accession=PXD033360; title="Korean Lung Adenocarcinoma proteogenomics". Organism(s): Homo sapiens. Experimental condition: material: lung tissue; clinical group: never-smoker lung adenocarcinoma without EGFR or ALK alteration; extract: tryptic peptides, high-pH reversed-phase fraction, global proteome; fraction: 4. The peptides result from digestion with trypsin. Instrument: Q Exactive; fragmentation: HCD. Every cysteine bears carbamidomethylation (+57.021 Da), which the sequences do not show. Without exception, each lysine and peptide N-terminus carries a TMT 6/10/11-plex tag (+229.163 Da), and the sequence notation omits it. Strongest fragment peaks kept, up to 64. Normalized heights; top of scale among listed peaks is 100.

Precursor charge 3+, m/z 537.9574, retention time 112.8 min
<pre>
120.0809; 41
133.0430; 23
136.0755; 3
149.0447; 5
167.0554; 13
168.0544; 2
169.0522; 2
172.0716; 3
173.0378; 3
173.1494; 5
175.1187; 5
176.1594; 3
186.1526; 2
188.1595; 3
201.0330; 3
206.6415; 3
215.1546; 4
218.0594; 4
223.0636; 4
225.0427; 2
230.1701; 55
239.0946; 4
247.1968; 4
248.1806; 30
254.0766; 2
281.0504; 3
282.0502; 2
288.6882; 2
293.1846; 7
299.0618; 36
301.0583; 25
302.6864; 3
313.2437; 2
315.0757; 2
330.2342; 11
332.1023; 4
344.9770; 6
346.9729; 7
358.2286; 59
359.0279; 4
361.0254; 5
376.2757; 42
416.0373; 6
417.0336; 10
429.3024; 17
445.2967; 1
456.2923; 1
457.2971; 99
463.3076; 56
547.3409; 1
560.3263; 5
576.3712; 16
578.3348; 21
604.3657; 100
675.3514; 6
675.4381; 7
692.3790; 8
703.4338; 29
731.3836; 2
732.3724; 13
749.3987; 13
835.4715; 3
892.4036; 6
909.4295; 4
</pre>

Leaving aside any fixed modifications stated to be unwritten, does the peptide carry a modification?
Nope.

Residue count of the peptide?
It contains 10 residues.

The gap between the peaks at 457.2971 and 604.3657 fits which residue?
The gap is 147.0686, which matches phenylalanine (F), residue mass 147.0684.

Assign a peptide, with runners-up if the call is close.
* QVFVCGNDSK [0.99]

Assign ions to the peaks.
b3 = 604.3657, b2 = 457.2971, b1 = 358.2286, y2 = 463.3076, cleaved tag = 230.1701, y1 = 376.2757, immonium F = 120.0809, b4 = 703.4338, immonium C(cam) = 133.0430, y3 = 578.3348, a2 = 429.3024, a3 = 576.3712, y5 = 749.3987, y5-NH3 = 732.3724, a1 = 330.2342, y4 = 692.3790, a4 = 675.4381, y6-NH3 = 892.4036, y4-NH3 = 675.3514, y3-H2O = 560.3263, int CGN = 332.1023, y6 = 909.4295, int CG = 218.0594, int GN = 172.0716, y5-H2O = 731.3836, y2-H2O = 445.2967